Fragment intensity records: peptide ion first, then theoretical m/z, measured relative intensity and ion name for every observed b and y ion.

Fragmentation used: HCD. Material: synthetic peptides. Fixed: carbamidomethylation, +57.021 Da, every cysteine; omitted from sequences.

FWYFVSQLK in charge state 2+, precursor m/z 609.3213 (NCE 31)
147.113 26 y1
238.147 7 y4^2
260.197 16 y2
334.155 83 b2
388.255 8 y3
475.287 43 y4
497.218 23 b3
574.356 20 y5
644.287 4 b4
721.424 49 y6
743.355 4 b5
884.488 100 y7
1070.567 2 y8

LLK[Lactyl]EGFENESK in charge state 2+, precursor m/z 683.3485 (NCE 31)
147.113 21 y1
227.175 30 b2
234.145 33 y2
363.187 7 y3
427.292 46 b3
445.237 1 b7^2
477.230 35 y4
502.258 1 b8^2
556.334 5 b4
566.780 1 b9^2
570.264 36 y9^2
606.273 23 y5
626.806 9 y10^2
753.341 10 y6
760.424 2 b6
810.363 100 y7
889.467 1 b7
939.405 95 y8
1003.509 2 b8
1132.552 1 b9
1139.521 74 y9
1252.606 9 y10

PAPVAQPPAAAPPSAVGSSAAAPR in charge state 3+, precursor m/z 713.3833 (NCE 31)
169.097 2 b2
172.108 1 y3^2
175.119 10 y1
266.150 2 b3
272.172 15 y2
343.209 4 y3
365.218 3 b4
408.222 11 y9^2
414.246 2 y4
436.255 6 b5
485.283 2 y5
535.783 3 y12^2
564.314 10 b6
584.309 40 y13^2
619.828 2 y14^2
655.347 100 y15^2
659.347 6 y7
661.367 1 b7
716.369 15 y8
739.392 2 y17^2
787.918 7 y18^2
815.437 12 y9
829.457 2 b9
886.474 6 y10
887.466 1 y20^2
900.494 6 b10
971.531 15 b11
973.506 4 y11
985.526 1 y22^2
1068.584 1 b12
1070.559 14 y12
1167.612 6 y13
1238.649 1 y14

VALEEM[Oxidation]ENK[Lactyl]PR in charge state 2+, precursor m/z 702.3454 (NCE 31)
171.113 84 b2
175.119 64 y1
272.172 100 y2
284.197 19 b3
413.239 14 b4
472.288 16 y3
496.229 14 y7^2
542.282 4 b5
586.331 27 y4
617.293 27 y9^2
652.811 4 y10^2
689.317 1 b6
715.373 33 y5
862.409 33 y6
932.403 1 b8
991.451 45 y7
1120.494 47 y8
1132.519 10 b9
1233.578 13 y9
1304.615 3 y10

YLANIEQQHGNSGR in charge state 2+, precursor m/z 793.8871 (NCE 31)
175.119 13 y1
232.140 9 y2
277.155 78 b2
319.172 13 y3
348.192 24 b3
378.181 1 y7^2
433.215 14 y4
442.210 1 y8^2
462.235 33 b4
490.237 60 y5
506.731 15 y9^2
563.273 8 y10^2
575.319 12 b5
620.295 23 y11^2
627.296 60 y6
655.813 53 y12^2
704.361 13 b6
706.831 1 b13^2
712.355 8 y13^2
755.354 33 y7
832.420 2 b7
883.413 49 y8
960.479 4 b8
1012.456 100 y9
1097.537 6 b9
1125.540 23 y10
1154.559 2 b10
1239.583 24 y11
1268.602 2 b11
1310.620 37 y12
1355.634 2 b12
1412.655 1 b13
1423.704 1 y13

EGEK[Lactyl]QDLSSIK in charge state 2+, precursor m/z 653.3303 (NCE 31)
147.113 92 y1
187.071 11 b2
260.197 15 y2
347.229 12 y3
380.161 1 b6^2
434.261 41 y4
495.777 27 y8^2
516.230 7 b4
547.345 25 y5
560.298 6 y9^2
644.289 36 b5
662.372 65 y6
759.316 2 b6
790.430 100 y7
872.400 2 b7
959.432 3 b8
990.547 43 y8
1176.611 4 y10

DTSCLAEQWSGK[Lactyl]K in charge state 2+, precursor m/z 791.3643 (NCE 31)
147.113 51 y1
217.082 60 b2
304.114 9 b3
347.229 18 y2
404.250 41 y3
491.282 52 y4
677.362 55 y5
777.308 1 b7
805.420 19 y6
934.463 48 y7
1005.500 100 y8
1118.584 53 y9
1235.500 2 b11